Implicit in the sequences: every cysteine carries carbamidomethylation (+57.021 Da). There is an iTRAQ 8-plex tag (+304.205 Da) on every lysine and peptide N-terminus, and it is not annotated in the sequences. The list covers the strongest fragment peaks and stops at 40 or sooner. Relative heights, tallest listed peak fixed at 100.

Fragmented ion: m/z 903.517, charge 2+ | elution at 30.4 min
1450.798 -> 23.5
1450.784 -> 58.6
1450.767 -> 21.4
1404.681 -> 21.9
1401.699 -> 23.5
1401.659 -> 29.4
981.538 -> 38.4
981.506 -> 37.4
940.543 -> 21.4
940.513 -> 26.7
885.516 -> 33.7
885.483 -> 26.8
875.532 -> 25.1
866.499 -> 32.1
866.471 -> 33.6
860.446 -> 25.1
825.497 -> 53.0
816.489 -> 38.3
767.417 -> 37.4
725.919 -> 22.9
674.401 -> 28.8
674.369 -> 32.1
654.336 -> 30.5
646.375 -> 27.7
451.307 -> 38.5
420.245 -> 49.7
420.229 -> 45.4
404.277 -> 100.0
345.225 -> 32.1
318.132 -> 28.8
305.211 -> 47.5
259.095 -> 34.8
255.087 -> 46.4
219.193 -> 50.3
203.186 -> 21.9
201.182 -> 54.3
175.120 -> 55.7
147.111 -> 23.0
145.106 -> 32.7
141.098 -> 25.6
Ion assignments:
- 451.307: y(1)
- 825.497: y(5)
- 940.543: y(6)
- 420.245: b(1)
- 654.336: b(3)
- 767.417: b(4)
- 866.499: b(5)
- 981.506: b(6)
- 305.211: whole tag
Sequence: DSFLVN[Deamidated]GVAFK (very high, 99%)
Mods: deamidation on N6 | Monoisotopic mass: 1805.0185 Da | Intensity explained: 24% | Bond coverage: 6 of 10 | Observed mass: 1805.019 Da

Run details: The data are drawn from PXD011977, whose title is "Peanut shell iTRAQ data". The biological source of the sample is Arachis hypogaea. Sample details: run type: fraction series; material: shell; extract: high-pH reversed-phase peptide fraction; itraq channels: mixed treatment conditions. Cleaved with trypsin. Instrument for these spectra: TripleTOF 5600.